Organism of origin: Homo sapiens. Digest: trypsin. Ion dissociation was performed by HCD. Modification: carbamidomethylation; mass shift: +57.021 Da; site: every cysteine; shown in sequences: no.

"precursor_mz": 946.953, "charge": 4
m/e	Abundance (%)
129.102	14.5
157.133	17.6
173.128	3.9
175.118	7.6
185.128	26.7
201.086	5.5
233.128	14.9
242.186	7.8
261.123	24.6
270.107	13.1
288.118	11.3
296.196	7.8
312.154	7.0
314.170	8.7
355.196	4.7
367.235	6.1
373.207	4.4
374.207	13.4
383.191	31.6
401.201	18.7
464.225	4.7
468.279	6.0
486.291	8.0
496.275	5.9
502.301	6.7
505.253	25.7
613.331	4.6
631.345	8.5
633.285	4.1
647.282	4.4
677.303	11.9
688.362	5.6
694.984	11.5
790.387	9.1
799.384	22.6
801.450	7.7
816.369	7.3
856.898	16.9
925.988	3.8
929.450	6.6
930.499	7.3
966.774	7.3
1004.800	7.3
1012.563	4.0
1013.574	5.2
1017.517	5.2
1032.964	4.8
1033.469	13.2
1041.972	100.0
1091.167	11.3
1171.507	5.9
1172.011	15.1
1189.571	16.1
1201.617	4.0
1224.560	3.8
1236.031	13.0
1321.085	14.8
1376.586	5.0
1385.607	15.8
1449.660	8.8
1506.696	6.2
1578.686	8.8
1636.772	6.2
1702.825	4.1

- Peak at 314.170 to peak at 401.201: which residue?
  Observed 87.031, residue mass 87.032, matched to serine (S).

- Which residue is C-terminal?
  Arginine, symbol R.

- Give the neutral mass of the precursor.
  From (m/z − 1.00728) × 4 we get 3783.783 Da.

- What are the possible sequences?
  IAESIPYLKEGIESGDPGTDDGRFYFHLGDAMQR (confidence 99%)

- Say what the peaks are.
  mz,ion
175.118,y1
505.253,y4
677.303,y6
790.387,y7
464.225,y8^2+
799.384,y13^2+
856.898,y14^2+
1041.972,y18^2+
694.984,y18^3+
1171.507,y21^2+
1236.031,y22^2+
1321.085,y24^2+
1385.607,y25^2+
1449.660,y26^2+
966.774,y26^3+
1091.167,y29^3+
1224.560,y33^3+
185.128,b2
314.170,b3
401.201,b4
1032.964,y18-H2O^2+
383.191,b4-H2O
496.275,b5-H2O
157.133,a2
373.207,a4
201.086,int(AE)
233.128,int(PY-CO)
242.186,int(LK)
261.123,int(PY)
270.107,int(GDP)
288.118,int(AES)
374.207,int(IPY)
502.301,int(PYLK)
631.345,int(PYLKE)
688.362,int(PYLKEG)
1172.011,y21^2+ iso1

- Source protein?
  Aspartyl/asparaginyl beta-hydroxylase (ASPH, Q12797), residues 504 to 537.

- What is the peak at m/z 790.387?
  The annotation at m/z 790.387 is y7, which stands for the last 7 residues (LGDAMQR), charge 1+.

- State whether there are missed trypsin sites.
  2, after K9 and R23.